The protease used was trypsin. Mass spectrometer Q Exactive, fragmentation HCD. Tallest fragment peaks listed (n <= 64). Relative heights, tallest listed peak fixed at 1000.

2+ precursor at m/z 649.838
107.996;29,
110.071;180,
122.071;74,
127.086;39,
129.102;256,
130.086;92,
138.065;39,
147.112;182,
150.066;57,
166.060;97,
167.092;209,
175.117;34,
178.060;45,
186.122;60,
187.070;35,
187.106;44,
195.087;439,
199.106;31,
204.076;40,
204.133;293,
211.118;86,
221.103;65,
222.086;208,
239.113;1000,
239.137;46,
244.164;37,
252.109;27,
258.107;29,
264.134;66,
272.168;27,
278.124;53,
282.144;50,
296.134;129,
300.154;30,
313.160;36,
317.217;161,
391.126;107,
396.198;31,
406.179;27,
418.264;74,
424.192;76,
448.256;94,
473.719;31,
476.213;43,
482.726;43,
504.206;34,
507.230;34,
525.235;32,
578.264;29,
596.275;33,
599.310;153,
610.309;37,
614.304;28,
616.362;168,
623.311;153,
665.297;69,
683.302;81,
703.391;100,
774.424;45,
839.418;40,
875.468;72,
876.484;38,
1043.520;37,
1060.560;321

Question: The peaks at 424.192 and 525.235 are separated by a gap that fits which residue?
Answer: Gap: 101.043 | Match: threonine (T) | Residue mass: 101.048

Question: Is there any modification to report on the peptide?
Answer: No, none.

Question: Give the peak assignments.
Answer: imm(H) at 110.071, y1-H2O at 129.102, y1-NH3 at 130.086, y1 at 147.112, internal HG-CO at 167.092, y2-H2O at 186.122, y2-NH3 at 187.106, internal HG at 195.087, internal PT at 199.106, y2 at 204.133, a2 at 211.118, b2-H2O at 221.103, b2 at 239.113, b3-H2O at 278.124, internal PTT-H2O at 282.144, b3 at 296.134, internal PTT at 300.154, y3 at 317.217, a4 at 396.198, b4-H2O at 406.179, y4 at 418.264, b4 at 424.192, b10-H2O++ at 482.726, b5-H2O at 507.230, b5 at 525.235, b6-H2O at 578.264, b6 at 596.275, y12++ at 599.310, y6 at 616.362, b7-H2O at 665.297, b7 at 683.302, y7 at 703.391, y8 at 774.424, y9 at 875.468, y11-NH3 at 1043.520, y11 at 1060.560

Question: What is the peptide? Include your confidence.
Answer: THGQTASPTTLGK
Probability correct: 0.99